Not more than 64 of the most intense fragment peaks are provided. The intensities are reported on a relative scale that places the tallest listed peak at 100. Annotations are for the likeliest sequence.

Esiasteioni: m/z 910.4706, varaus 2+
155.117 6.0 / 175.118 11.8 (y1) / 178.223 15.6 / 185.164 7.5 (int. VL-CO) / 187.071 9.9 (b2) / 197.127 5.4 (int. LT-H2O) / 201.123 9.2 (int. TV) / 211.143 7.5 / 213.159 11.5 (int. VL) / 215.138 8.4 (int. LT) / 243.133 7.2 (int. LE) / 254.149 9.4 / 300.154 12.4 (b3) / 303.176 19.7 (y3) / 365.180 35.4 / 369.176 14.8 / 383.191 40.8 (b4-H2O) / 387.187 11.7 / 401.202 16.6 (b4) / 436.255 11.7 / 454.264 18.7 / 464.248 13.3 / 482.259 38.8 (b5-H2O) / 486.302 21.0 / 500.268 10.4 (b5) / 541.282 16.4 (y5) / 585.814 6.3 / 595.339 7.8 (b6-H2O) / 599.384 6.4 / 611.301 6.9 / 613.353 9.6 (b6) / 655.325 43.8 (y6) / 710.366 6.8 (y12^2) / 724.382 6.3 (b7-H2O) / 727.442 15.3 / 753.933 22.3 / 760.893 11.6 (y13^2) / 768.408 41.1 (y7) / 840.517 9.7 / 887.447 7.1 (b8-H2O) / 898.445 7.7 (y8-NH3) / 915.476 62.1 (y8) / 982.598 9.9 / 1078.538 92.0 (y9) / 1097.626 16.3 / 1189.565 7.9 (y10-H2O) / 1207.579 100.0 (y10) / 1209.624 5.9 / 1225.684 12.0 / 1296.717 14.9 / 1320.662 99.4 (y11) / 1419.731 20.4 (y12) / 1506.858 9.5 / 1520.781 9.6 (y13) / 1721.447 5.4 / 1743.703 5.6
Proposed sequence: EGLTVLEYFINTHGAR
Confidence: very high
Modifications: none
Chemical formula: C82H126N22O25
Share of listed intensity explained: 71%
From protein: DNA-directed RNA polymerase subunit beta' (rpoC, A0QS66)
Residues: 841-856
Precursor neutral mass: 1818.927 Da

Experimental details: This sample is of Mycolicibacterium smegmatis origin. The digest was prepared with trypsin. Fragment spectra were generated by HCD and measured on Orbitrap Fusion Lumos.